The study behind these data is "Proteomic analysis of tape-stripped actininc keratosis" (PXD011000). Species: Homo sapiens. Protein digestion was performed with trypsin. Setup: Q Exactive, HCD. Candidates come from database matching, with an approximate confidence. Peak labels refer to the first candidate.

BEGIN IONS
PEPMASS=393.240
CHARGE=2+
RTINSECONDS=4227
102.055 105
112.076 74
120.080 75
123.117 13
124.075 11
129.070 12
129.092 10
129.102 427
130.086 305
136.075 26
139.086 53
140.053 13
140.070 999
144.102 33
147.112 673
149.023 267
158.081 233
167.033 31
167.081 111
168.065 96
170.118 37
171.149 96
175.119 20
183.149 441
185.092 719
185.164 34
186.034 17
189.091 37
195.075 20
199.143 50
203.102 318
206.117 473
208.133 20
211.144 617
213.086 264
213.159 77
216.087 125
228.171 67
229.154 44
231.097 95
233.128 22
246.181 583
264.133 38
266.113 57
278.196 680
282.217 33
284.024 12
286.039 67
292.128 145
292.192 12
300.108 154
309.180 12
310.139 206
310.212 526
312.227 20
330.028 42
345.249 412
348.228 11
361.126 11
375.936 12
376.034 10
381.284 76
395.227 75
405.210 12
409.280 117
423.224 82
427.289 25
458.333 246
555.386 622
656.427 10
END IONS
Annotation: 147.11 -> y1 +K; 246.18 -> y2 +V; 345.25 -> y3 +V; 458.33 -> y4 +L; 555.39 -> y5 +P; 278.20 -> y5++; 656.43 -> y6 +T; 231.10 -> b2 +ET; 129.10 -> y1-H2O; 130.09 -> y1-NH3; 228.17 -> y2-H2O; 229.15 -> y2-NH3; 213.09 -> b2-H2O; 310.14 -> b3-H2O; 423.22 -> b4-H2O; 102.06 -> a1; 203.10 -> a2; 171.15 -> int(VV-CO); 183.15 -> int(PL-CO); 185.16 -> int(LV-CO); 199.14 -> int(VV); 211.14 -> int(PL); 213.16 -> int(LV); 310.21 -> int(PLV); 312.23 -> int(LVV); 409.28 -> int(PLVV)
Interpretation: ETPLVVK
Assignment confidence: high, 99%
Modifications: none
Chemical formula: C36H64N8O11
Monoisotopic mass: 784.4695 Da
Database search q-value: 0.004
Measured neutral mass: 784.465 Da
Order not fixed by the main ion series: none